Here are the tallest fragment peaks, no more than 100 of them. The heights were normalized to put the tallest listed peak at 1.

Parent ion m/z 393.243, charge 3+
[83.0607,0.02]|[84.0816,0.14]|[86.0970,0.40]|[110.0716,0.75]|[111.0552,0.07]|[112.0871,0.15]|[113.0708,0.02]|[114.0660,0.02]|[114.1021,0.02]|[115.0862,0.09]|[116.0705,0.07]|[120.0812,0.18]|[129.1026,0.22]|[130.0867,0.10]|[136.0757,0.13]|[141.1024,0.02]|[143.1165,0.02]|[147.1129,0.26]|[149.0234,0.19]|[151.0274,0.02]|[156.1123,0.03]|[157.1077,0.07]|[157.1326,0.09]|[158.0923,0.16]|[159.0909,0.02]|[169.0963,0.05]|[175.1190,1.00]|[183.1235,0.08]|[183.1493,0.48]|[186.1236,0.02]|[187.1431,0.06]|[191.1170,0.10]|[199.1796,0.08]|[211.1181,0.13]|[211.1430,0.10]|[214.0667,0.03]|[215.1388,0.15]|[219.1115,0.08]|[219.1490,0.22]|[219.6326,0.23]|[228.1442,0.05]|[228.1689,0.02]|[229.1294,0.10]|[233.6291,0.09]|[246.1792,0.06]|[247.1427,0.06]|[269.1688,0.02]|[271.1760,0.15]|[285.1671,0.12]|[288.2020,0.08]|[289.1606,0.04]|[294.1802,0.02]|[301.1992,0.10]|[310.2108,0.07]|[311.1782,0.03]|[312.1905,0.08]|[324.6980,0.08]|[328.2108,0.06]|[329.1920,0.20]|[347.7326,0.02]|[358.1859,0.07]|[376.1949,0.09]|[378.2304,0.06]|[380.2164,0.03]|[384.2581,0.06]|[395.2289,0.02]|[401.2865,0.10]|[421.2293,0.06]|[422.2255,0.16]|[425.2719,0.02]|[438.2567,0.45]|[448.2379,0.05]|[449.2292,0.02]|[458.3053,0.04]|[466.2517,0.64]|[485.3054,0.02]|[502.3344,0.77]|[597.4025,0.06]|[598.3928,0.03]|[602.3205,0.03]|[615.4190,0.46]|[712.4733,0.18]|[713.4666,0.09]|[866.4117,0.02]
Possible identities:
1. RATHPLTLLR [confident, 99%]
Elemental formula: C52H92N18O13
Theoretical neutral mass: 1176.7091 Da
Share of listed intensity explained: 65%
Cleavages seen: 8 of 9
Residues the ladder does not order: R1-A2
Fragment assignments:
y1	175.1190
y4	502.3344
imm. H	110.0716
b4	466.2517
int. PL-CO	183.1493
y5	615.4190
a4	438.2567
imm. L/I	86.0970
b3	329.1920
y6	712.4733
y1-NH3	158.0923
y2-NH3	271.1760
imm. R-NH3	112.0871
int. LT	215.1388
b2-NH3	211.1181
y3	401.2865
a3	301.1992
int. PL	211.1430
b4++	233.6291
y2	288.2020
int. PLT	312.1905
y1-H2O	157.1077
y5-H2O	597.4025
int. LT-CO	187.1431
y3-NH3	384.2581
b2	228.1442
b4-H2O	448.2379
b3-H2O	311.1782
b7-H2O++	380.2164
y5-NH3	598.3928
y7++	425.2719
int. PLT-H2O	294.1802
y6-H2O++	347.7326
b4-NH3	449.2292
y4-NH3	485.3054

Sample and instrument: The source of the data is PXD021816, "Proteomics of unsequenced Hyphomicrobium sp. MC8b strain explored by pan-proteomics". Origin (species): Hyphomicrobium sp. MC8b. Recorded for this sample: strain: MC8b; material: cells; medium: mineral minimal medium; time: exponential phase; genome: PRJEB40967. The proteins had been digested by trypsin. Data were collected on Q Exactive HF.